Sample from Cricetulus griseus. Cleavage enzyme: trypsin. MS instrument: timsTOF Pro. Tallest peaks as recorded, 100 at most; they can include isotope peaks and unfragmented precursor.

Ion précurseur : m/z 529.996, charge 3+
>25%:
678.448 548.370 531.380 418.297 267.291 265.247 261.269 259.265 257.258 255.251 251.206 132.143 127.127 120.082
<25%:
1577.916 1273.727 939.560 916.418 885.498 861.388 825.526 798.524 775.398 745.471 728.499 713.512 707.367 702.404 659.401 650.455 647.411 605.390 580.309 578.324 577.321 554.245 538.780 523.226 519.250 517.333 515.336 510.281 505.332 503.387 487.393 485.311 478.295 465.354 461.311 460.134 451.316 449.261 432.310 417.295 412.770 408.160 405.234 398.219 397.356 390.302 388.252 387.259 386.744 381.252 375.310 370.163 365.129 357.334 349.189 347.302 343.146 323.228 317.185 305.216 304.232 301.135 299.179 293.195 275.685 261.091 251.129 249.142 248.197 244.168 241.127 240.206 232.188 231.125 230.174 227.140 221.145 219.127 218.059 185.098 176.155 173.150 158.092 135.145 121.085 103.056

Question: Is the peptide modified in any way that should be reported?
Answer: Yes, the peptide has a TMTpro tag on the N-terminus and a TMTpro tag on K8.

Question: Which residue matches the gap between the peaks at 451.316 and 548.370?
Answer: The interval measures 97.054 and matches proline (P), residue mass 97.053.

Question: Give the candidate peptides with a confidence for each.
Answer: (tmtpro)-ILFFNTPK(tmtpro) (highly likely, 90%)

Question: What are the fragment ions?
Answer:
451.316 → y1+
548.370 → y2+
418.297 → b1+
678.448 → b3+
939.560 → b5+
390.302 → a1+
503.387 → a2+
650.455 → a3+
120.082 → F immonium
127.127 → reporter
132.143 → reporter
135.145 → reporter
121.085 → F immonium M+1

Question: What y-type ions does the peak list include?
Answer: y1 and y2.

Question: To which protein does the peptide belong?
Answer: 26S proteasome non-ATPase regulatory subunit 8 (Psmd8, A0A9J7GI07), residues 358 to 365 (not unique: other genes encoding it, 2).

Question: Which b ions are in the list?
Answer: b1, b3 and b5.